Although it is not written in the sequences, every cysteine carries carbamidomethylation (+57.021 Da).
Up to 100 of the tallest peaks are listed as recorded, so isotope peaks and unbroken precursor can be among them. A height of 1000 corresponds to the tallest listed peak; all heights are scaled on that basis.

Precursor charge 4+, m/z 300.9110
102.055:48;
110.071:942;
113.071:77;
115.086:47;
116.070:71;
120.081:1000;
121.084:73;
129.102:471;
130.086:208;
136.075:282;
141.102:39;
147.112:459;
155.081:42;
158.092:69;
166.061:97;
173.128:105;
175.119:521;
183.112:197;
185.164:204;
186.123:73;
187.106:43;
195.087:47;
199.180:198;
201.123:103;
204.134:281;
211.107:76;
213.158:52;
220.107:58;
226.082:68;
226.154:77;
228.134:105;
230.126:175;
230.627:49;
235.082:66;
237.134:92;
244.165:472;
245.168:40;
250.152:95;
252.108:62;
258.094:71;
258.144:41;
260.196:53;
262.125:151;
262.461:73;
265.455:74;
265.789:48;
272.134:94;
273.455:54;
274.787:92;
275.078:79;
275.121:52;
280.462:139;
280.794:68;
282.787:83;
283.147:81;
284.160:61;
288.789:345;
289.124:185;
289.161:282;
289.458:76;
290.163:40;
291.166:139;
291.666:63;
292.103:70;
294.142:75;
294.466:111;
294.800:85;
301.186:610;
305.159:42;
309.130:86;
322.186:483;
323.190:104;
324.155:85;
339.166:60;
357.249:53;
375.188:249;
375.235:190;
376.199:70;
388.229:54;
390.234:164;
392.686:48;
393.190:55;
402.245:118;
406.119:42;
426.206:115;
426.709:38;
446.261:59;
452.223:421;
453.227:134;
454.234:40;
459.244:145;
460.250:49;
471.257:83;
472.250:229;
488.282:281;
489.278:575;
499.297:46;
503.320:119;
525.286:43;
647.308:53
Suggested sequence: IVHPNDHVNR
Confidence: 0.99
Alternatives: none
Molecular formula: C51H81N19O15
Backbone bonds with an ion: 6 of 9
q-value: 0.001
Marked peaks: 175.119 [y1+]; 289.161 [y2+]; 388.229 [y3+]; 525.286 [y4+]; 426.206 [y7++]; 213.158 [b2+]; 158.092 [y1-NH3+]; 272.134 [y2-NH3+]; 185.164 [a2+]; 110.071 [imm. H]; 290.163 [y2+ iso1]; 426.709 [y7++ iso1]

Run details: Species: Arabidopsis thaliana. Sample details: material: anthers; time: flower stage 12-15; genotype: QQS overexpression (35S:QQS-Flag); extract: anti-FLAG immunoprecipitation. Protease: trypsin. These are HCD spectra acquired on LTQ.